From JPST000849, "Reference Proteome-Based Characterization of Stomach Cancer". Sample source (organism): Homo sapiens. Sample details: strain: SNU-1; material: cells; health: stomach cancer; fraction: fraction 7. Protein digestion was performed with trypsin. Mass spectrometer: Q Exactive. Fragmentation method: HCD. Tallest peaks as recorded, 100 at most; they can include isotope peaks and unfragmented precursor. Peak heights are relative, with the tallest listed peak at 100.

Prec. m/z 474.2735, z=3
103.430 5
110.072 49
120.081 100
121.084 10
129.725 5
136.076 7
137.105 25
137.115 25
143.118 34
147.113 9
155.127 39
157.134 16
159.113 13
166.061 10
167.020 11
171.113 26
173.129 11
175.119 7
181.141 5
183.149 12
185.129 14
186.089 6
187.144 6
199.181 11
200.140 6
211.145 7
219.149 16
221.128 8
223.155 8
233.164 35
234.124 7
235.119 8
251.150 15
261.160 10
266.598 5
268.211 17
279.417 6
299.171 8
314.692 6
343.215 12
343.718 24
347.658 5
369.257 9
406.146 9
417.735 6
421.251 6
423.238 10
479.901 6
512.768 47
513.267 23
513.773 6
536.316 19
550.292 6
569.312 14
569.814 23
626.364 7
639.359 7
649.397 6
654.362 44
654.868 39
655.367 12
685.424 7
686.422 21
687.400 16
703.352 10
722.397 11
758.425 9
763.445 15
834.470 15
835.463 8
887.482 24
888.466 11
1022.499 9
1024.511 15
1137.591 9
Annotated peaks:
  155.127 y1
  268.211 y2
  369.257 y3
  758.425 y6
  887.482 y7
  512.768 y8++
  569.312 y9++
  654.362 y11++
  171.113 b2
  137.115 y1-H2O
  143.118 a2
  223.155 int LH-CO
  251.150 int LH
  110.072 H immonium
  120.081 F immonium
  121.084 F immonium isotope
  513.267 y8++ isotope
  513.773 y8++ 2nd isotope
  654.868 y11++ isotope
  655.367 y11++ 2nd isotope
Peptide: IGILHENFQTLK[+8.0142] - 99%
PTMs: a heavy SILAC label on K12
Precursor mass error: +1.5 ppm
Bond coverage: 9 of 11
From protein: Cytoplasmic dynein 1 light intermediate chain 1 (DYNC1LI1, Q9Y6G9)
Location: 333-344
Residues whose order the peaks leave open: N7-Q9